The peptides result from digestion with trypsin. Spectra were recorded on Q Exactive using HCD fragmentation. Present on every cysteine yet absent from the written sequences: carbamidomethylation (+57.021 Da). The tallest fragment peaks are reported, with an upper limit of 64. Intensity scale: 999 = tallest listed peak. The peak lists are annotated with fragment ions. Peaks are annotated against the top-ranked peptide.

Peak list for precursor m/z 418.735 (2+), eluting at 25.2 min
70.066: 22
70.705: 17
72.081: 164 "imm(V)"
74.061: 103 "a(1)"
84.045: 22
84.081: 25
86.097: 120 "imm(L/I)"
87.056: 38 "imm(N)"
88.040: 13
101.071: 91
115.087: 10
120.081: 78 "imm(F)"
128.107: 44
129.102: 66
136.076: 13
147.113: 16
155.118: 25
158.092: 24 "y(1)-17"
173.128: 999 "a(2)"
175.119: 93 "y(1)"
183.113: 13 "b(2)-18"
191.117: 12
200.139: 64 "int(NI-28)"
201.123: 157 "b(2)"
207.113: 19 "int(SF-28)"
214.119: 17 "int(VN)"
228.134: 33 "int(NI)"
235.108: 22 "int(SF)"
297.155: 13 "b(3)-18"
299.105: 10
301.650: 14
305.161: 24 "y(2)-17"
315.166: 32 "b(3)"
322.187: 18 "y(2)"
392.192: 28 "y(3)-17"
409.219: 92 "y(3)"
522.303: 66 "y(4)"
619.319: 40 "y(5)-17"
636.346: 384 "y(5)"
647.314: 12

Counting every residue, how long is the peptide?
Residue count: 7.

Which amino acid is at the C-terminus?
It is arginine (R).

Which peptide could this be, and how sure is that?
TVNISFR
Confidence: 99%

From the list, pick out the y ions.
y1, y2, y3, y4 and y5.

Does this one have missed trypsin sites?
Zero missed sites.